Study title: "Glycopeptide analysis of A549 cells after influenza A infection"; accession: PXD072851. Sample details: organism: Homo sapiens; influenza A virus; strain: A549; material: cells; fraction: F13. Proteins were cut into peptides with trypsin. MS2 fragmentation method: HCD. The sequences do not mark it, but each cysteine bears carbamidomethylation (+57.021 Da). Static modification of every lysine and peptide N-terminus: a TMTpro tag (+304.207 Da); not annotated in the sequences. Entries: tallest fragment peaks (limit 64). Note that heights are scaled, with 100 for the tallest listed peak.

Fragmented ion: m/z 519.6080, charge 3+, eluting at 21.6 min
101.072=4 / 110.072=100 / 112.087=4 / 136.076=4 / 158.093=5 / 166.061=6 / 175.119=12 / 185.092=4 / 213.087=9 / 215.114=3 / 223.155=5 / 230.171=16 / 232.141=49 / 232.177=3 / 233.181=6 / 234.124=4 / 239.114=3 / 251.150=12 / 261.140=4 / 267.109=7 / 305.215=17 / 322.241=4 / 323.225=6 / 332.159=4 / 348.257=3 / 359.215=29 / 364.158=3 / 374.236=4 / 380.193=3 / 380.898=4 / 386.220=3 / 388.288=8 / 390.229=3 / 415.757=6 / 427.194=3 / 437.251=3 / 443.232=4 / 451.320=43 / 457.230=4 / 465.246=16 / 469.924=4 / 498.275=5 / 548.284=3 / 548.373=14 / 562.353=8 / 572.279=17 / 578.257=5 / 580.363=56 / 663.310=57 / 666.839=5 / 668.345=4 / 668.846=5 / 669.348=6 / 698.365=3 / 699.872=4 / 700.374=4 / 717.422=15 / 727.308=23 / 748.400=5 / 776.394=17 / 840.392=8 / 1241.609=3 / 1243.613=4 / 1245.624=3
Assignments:
- 451.320: y1 +K
- 580.363: y2 +E
- 717.422: y3 +H
- 359.215: y3(2+)
- 415.757: y4(2+) +L
- 465.246: b1 +C
- 727.308: b3 +M[Oxidation]D
- 840.392: b4 +L
- 562.353: y2-18
- 548.284: b2-64
- 663.310: b3-64
- 776.394: b4-64
- 437.251: a1
- 498.275: parent-64(3+)
- 223.155: LH-28 internal
- 239.114: HE-28 internal
- 251.150: LH internal
- 267.109: HE internal
- 380.193: LHE internal
- 110.072: immonium H
- 305.215: cleaved tag
Top candidate: CM[Oxidation]DLHEK, probability 0.99
Modifications: oxidation on M2 | Elemental formula: C53[13C]14H111N13[15N]4O20S2 | Monoisotopic mass: 1555.7984 Da | Precursor mass error: +2.4 ppm | Explained intensity: 61% | Backbone bonds with an ion: 5 of 6 | Protein: Protein mono-ADP-ribosyltransferase PARP4 (PARP4, Q9UKK3) | Measured neutral mass: 1555.802 Da | Order not shown by the fragments: M2-D3